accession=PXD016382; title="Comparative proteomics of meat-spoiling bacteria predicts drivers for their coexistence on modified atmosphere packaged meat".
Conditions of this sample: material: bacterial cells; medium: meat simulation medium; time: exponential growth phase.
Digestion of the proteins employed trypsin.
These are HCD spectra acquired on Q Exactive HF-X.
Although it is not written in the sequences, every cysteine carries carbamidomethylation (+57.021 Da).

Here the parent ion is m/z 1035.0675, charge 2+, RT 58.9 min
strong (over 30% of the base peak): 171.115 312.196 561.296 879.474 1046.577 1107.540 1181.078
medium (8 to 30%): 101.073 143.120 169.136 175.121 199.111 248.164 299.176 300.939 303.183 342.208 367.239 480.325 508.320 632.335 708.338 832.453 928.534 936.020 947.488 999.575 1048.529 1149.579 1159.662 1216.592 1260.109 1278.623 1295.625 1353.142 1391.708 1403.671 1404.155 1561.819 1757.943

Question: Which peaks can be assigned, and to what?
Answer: 248.164 = y2 | 561.296 = y5 | 632.335 = y6 | 832.453 = y8 | 947.488 = y9 | 1048.529 = y10 | 1149.579 = y11 | 1278.623 = y12 | 1391.708 = y13 | 1561.819 = y15 | 1757.943 = y17 | 879.474 = y17²⁺ | 936.020 = y18²⁺ | 199.111 = b2 | 312.196 = b3 | 508.320 = b5 | 171.115 = a2 | 480.325 = a5 | 367.239 = int(LPVG)

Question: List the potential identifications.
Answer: TPLPVGLLETTDSLAPSETK
Confidence: 0.99
Another precursor seems to contribute: GLQTDASAFGSTYELECDLPLKEFEQR (3+, m/z 1035.51): 175.121 = y1 | 299.176 = b3 | 303.183 = y2 | 708.338 = y5 | 1046.577 = y8 | 1159.662 = y9